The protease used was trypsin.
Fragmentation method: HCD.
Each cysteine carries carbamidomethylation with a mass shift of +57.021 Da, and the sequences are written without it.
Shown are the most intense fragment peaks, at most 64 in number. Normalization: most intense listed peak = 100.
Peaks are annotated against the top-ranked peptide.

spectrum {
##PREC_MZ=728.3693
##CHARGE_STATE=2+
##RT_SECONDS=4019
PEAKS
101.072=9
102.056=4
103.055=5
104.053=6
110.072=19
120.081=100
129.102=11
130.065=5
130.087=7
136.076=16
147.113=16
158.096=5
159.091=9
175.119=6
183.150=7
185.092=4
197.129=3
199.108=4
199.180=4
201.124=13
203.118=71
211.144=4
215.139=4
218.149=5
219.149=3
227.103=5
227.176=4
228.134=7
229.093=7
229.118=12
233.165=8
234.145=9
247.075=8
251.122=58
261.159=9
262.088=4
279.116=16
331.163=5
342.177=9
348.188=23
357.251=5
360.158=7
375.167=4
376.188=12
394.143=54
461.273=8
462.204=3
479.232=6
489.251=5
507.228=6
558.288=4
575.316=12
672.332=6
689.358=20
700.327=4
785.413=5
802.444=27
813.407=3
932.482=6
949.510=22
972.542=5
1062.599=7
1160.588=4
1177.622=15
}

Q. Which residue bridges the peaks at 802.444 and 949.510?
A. Between the peaks lies a gap of 147.066, matching phenylalanine (F), for which the residue mass is 147.068.

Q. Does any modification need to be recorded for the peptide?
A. No, there is none to report.

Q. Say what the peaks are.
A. 147.113 (y1), 234.145 (y2), 348.188 (y3), 461.273 (y4), 575.316 (y5), 689.358 (y6), 802.444 (y7), 949.510 (y8), 1062.599 (y9), 1177.622 (y10), 279.116 (b2), 394.143 (b3), 507.228 (b4), 129.102 (y1-H2O), 130.087 (y1-NH3), 331.163 (y3-NH3), 558.288 (y5-NH3), 672.332 (y6-NH3), 785.413 (y7-NH3), 932.482 (y8-NH3), 1160.588 (y10-NH3), 251.122 (a2), 479.232 (a4), 201.124 (int DL-CO), 228.134 (int LN), 229.093 (int NN), 229.118 (int DL), 233.165 (int LF-CO), 247.075 (int MD), 261.159 (int LF), 342.177 (int LNN), 360.158 (int MDL), 376.188 (int DLF), 104.053 (Imm-M), 120.081 (Imm-F)

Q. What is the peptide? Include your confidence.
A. {"FMDLFLNNINSK": "99%"}

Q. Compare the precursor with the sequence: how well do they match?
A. A theoretical m/z of 728.3687 puts the error at +0.9 ppm.

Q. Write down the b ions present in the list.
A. b2, b3 and b4.